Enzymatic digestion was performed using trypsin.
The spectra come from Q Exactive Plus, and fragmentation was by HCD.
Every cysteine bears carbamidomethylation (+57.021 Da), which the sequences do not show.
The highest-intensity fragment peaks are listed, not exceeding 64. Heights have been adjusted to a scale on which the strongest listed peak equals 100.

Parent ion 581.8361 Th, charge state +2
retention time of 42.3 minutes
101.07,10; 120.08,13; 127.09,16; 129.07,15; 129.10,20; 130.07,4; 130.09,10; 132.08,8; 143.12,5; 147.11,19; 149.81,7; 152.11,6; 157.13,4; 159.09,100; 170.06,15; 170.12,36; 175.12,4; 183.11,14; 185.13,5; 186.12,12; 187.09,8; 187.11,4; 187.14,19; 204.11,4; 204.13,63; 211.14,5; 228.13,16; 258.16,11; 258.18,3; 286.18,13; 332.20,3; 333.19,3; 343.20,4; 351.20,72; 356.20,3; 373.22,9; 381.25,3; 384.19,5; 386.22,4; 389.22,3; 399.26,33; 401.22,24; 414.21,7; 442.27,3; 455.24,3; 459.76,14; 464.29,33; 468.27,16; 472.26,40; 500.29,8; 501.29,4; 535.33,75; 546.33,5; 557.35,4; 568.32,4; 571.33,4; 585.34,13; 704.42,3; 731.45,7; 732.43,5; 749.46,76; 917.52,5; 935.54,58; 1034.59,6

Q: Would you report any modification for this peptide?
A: Affirmative: hydroxyisobutyrylation on K5.

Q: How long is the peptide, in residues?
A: It has 10 residues.

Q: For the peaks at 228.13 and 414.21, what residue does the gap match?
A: It works out to 186.08, which fits tryptophan (W) (residue mass 186.08).

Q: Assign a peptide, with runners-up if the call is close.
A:
* GAVWK[hydroxyisobutyryl]ALFGK: strong

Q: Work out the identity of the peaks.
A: 101.07 -> a2, 120.08 -> imm F, 129.07 -> b2, 129.10 -> y1-H2O, 130.09 -> y1-NH3, 147.11 -> y1, 157.13 -> int(AL-CO), 159.09 -> imm W, 185.13 -> int(AL), 186.12 -> y2-H2O, 187.11 -> y2-NH3, 204.13 -> y2, 228.13 -> b3, 332.20 -> int(ALF), 333.19 -> y3-H2O, 351.20 -> y3, 373.22 -> int(WK[hydroxyisobutyryl]-CO), 386.22 -> a4, 389.22 -> int(ALFG), 399.26 -> int(K[hydroxyisobutyryl]AL), 401.22 -> int(WK[hydroxyisobutyryl]), 414.21 -> b4, 459.76 -> y7-NH3++, 464.29 -> y4, 468.27 -> y7++, 472.26 -> int(WK[hydroxyisobutyryl]A), 500.29 -> int(VWK[hydroxyisobutyryl]), 535.33 -> y5, 546.33 -> int(K[hydroxyisobutyryl]ALF), 571.33 -> int(AVWK[hydroxyisobutyryl]), 585.34 -> int(WK[hydroxyisobutyryl]AL), 732.43 -> y6-NH3, 749.46 -> y6, 935.54 -> y7